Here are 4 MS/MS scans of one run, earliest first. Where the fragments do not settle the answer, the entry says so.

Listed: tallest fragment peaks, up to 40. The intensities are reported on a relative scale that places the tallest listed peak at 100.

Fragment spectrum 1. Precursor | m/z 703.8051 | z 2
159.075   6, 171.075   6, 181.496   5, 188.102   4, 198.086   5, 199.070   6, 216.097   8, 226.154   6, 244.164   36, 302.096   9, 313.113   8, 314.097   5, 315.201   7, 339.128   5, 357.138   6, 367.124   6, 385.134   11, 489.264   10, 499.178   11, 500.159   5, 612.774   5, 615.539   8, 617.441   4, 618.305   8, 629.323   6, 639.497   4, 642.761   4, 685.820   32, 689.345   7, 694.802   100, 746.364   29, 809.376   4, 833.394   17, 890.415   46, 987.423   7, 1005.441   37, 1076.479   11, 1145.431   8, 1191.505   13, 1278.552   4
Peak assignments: 244.164 [y2+ +PK], 315.201 [y3+ +A], 489.264 [y5+ +SS], 618.305 [y6+ +E], 689.345 [y7+ +A], 746.364 [y8+ +G], 833.394 [y9+ +S], 890.415 [y10+ +G], 1005.441 [y11+ +D], 1076.479 [y12+ +A], 1191.505 [y13+ +N(deam)], 216.097 [b2+ +QS], 226.154 [y2-H2O+], 987.423 [y11-H2O+], 198.086 [b2-H2O+], 199.070 [b2-NH3+], 313.113 [b3-H2O+], 314.097 [b3-NH3+], 385.134 [b4-NH3+], 499.178 [b5-H2O+], 500.159 [b5-NH3+], 1145.431 [b13-H2O+], 188.102 [a2+], 694.802 [precursor-H2O++], 159.075 [internal SA], 302.096 [internal N(deam)AD]
Best match: QSN(deam)ADGSGAESSAPK [0.99]
PTMs: deamidation on N3
Precursor neutral mass: 1405.596 Da

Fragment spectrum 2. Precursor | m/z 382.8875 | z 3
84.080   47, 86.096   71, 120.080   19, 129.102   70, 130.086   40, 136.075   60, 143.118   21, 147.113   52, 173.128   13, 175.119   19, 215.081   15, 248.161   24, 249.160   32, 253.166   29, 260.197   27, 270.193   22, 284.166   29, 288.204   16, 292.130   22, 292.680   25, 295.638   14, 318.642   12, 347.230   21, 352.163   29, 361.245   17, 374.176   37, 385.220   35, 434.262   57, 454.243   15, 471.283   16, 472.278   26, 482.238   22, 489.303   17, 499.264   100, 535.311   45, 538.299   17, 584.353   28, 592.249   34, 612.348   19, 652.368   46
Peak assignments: 147.113 [y1+ +K], 260.197 [y2+ +L], 347.230 [y3+ +S], 434.262 [y4+ +S], 535.311 [y5+ +T], 270.193 [b2+ +IR], 385.220 [b3+ +N(deam)], 499.264 [b4+ +N], 612.348 [b5+ +L], 129.102 [y1-H2O+], 130.086 [y1-NH3+], 253.166 [b2-NH3+], 482.238 [b4-NH3+], 584.353 [a5+], 84.080 [imm K-NH3], 86.096 [imm L/I]
Best match: IRN(deam)NLTSSLK [0.75] / IRNN(deam)LTSSLK [0.20]
Precursor neutral mass: 1145.641 Da

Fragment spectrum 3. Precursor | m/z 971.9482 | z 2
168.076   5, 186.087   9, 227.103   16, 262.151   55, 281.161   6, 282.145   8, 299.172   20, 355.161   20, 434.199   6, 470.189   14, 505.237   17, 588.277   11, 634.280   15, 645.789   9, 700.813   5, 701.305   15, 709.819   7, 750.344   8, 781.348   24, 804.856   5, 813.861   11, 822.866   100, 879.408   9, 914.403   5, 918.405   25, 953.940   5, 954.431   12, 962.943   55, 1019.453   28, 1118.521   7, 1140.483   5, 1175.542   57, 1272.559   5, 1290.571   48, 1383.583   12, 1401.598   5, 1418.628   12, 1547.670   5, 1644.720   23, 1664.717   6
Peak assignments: 262.151 [y2+ +SR], 434.199 [y4+ +GD], 505.237 [y5+ +A], 634.280 [y6+ +E], 781.348 [y7+ +F], 918.405 [y8+ +H], 1019.453 [y9+ +T], 1118.521 [y10+ +V], 1175.542 [y11+ +G], 588.277 [y11++], 1290.571 [y12+ +N(deam)], 645.789 [y12++], 1418.628 [y13+ +Q], 709.819 [y13++], 1547.670 [y14+ +E], 1644.720 [y15+ +P], 822.866 [y15++], 879.408 [y16++ +L], 186.087 [b2+ +QG], 299.172 [b3+ +L], 1272.559 [y12-H2O+], 1401.598 [y13-NH3+], 700.813 [y13-H2O++], 701.305 [y13-NH3++], 813.861 [y15-H2O++], 168.076 [b2-H2O+], 281.161 [b3-H2O+], 282.145 [b3-NH3+], 750.344 [b7-H2O+], 1664.717 [b16-NH3+], 962.943 [precursor-H2O++], 227.103 [internal PE], 355.161 [internal PEQ], 470.189 [internal PEQN(deam)]
Best match: QGLPEQN(deam)GVTHFEAGDSR [0.99]
PTMs: deamidation on N7
Precursor neutral mass: 1941.882 Da

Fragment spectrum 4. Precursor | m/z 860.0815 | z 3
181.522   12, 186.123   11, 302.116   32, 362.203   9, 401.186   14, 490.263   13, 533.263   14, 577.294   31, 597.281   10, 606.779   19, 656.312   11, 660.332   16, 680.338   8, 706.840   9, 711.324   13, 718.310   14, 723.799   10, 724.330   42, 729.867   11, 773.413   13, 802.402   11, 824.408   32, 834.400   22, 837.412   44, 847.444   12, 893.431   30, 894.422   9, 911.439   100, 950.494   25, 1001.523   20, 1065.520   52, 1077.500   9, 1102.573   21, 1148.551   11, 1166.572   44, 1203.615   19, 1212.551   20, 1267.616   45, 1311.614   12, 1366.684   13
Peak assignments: 362.203 [y3+ +NTK], 490.263 [y5+ +GA], 577.294 [y6+ +S], 724.330 [y7+ +M(ox)], 837.412 [y8+ +L], 950.494 [y9+ +L], 1065.520 [y10+ +D], 533.263 [y10++], 1166.572 [y11+ +T], 1267.616 [y12+ +T], 1366.684 [y13+ +V], 1212.551 [b11+], 606.779 [b11++], 1311.614 [b12+ +V], 656.312 [b12++], 706.840 [b13++ +T], 660.332 [y7-CH4SO+], 773.413 [y8-CH4SO+], 1001.523 [y10-CH4SO+], 1102.573 [y11-CH4SO+], 1148.551 [y11-H2O+], 1203.615 [y12-CH4SO+], 186.123 [a2+]
Best match: NVM(diox)VHNLSPGMVTTDLLM(ox)SGANTK [0.25] / NVMVHNLSPGM(diox)VTTDLLM(ox)SGANTK [0.10] / none of these [0.65]
Precursor neutral mass: 2577.223 Da

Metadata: The sample was sourced from Lathyrus oleraceus. The sample: material: chloroplast membrane fraction; extract: sucrose gradient membrane fraction, in-gel tryptic digest. For digestion, trypsin was used. Acquisition was done on Orbitrap Eclipse.